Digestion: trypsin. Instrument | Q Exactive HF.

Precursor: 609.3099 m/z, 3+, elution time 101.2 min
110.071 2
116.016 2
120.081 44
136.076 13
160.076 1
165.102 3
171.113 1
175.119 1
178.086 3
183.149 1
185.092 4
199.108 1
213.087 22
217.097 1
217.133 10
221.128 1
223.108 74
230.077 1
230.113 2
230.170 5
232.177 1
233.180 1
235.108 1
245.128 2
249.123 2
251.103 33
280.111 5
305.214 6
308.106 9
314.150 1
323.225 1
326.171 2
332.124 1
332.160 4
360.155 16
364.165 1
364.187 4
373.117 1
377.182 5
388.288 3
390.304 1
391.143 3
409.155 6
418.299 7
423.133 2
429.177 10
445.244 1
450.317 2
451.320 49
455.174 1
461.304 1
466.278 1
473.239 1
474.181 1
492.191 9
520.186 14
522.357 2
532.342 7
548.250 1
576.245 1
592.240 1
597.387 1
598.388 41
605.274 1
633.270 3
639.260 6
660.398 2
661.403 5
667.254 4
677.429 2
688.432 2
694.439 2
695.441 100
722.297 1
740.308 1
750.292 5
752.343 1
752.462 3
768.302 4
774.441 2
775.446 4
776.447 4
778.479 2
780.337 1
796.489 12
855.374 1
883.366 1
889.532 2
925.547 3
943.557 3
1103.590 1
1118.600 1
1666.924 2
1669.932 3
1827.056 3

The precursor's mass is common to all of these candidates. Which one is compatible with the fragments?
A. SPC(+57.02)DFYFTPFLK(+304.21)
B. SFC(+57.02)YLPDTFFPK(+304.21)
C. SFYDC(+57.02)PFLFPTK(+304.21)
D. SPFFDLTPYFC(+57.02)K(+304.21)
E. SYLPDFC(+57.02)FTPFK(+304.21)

SYLPDFC(+57.02)FTPFK(+304.21), candidate E. A count of matched b and y ions gives 2 for A, 5 for B, 3 for C, 3 for D and 9 for E.

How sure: 99%
Matched peaks: 695.441 -> y3 | 223.108 -> a2 | 451.320 -> y1 | 120.081 -> imm(F) | 598.388 -> y2 | 251.103 -> b2 | 213.087 -> int. PD | 360.155 -> int. PDF | 520.186 -> int. PDFC(+57.02) | 136.076 -> imm(Y) | 796.489 -> y4 | 217.133 -> int. PF-CO | 308.106 -> int. FC(+57.02) | 305.214 -> cleaved tag | 409.155 -> int. C(+57.02)FT | 280.111 -> int. FC(+57.02)-CO | 667.254 -> int. PDFC(+57.02)F | 768.302 -> int. PDFC(+57.02)FT | 185.092 -> int. PD-CO | 364.187 -> b3 | 943.557 -> y5 | 925.547 -> y5-H2O | 391.143 -> int. C(+57.02)FT-H2O | 245.128 -> int. PF | 423.133 -> int. DFC(+57.02) | 326.171 -> int. LPD | 778.479 -> y4-H2O | 677.429 -> y3-H2O | 249.123 -> int. FT | 1103.590 -> y6 | 171.113 -> int. TP-CO | 473.239 -> int. LPDF | 883.366 -> b7 | 199.108 -> int. TP | 855.374 -> a7 | 221.128 -> int. FT-CO | 455.174 -> int. FC(+57.02)F